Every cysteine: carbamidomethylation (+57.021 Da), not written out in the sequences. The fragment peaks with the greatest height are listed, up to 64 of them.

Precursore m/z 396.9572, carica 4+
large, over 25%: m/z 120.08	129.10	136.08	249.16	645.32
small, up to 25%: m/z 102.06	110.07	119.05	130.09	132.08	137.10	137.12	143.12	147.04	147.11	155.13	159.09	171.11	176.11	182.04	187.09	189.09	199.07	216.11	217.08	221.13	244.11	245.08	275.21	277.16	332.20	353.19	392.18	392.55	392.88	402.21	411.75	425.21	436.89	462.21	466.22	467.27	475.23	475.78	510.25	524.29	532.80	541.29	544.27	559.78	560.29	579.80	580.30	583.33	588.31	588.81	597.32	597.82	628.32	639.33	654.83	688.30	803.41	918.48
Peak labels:
102.06  immonium E
129.10  y1-18
130.09  y1-17
136.08  immonium Y
147.11  y1
249.16  a2
275.21  y2
277.16  b2
392.18  b3
411.75  y6^2
436.89  y10^3
475.78  y7^2
524.29  y8-17^2
532.80  y8^2
588.31  y9-18^2
588.81  y9-17^2
597.32  y9^2
597.82  y9^2 M+1
654.83  y10^2
Candidates:
  YIDENQDRYIKK (99%)
Modified residues: none
Formula: C70H109N19O23
Theoretical neutral mass: 1583.7944 Da
Error: +3.4 ppm
Intensity explained: 47%
Bond coverage: 7 of 11
Organism: Homo sapiens
Order not fixed by the main ion series: Y1-I2, D7-I10

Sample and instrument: This sample is of Homo sapiens origin. The sample: material: FFPE prostate tissue; extract: whole cell protein extract; method: super-SILAC spike-in, SAX fractionation, Q Exactive. The enzyme used for digestion was trypsin. Peptide fragmentation: HCD.